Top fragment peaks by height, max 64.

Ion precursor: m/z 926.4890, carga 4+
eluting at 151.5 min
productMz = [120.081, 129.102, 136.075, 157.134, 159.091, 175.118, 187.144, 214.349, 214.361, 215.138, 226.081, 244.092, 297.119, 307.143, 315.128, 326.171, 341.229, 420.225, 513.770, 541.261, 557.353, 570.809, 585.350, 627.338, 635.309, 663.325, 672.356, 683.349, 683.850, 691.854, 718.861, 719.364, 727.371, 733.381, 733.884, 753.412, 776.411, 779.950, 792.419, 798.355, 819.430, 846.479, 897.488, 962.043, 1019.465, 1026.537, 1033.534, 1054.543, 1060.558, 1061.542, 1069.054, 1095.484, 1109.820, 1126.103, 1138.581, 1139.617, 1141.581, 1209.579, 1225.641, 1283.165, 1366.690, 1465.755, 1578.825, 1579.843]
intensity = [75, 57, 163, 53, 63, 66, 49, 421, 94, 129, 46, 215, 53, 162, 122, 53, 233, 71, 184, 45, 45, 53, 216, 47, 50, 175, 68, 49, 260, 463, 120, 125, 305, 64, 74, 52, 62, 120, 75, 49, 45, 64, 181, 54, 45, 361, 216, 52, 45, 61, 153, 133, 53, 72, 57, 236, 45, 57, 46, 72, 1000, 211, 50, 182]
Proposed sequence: AIRPFPTNEINEALAGSE(+14.02)C(+57.02)VIVPE(+14.02)HNIIGWLSK (30%)
Fragment assignments: 691.854: b12^2+ | 1026.537: b9 | 727.371: b13^2+ | 1139.617: b10 | 341.229: b3 | 1033.534: y18^2+ | 585.350: b5 | 513.770: b9^2+ | 897.488: b8 | 1069.054: y19^2+ | 719.364: b13-NH3^2+ iso1 | 315.128: internal NEA | 718.861: b13-NH3^2+ | 120.081: immonium F | 159.091: immonium W | 129.102: y1-H2O | 157.134: a2 | 297.119: internal NEA-H2O | 683.349: b12-NH3^2+ | 627.338: b11^2+ | 1225.641: y22^2+ | 819.430: b15^2+ | 557.353: a5 | 1060.558: y19-NH3^2+

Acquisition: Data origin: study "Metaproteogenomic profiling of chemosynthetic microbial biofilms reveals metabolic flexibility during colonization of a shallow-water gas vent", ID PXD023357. The sample: organism: microbial mat metagenome (Epsilon- and Gammaproteobacteria); material: filamentous microbial biofilm; setting: shallow-water marine gas vent, about 3 m depth; extract: total protein, Laemmli buffer and urea, in-gel trypsin digest; method: label-free nanoLC-MS/MS, C18, Q Exactive HF, data-dependent acquisition. Proteins were subjected to digestion with trypsin.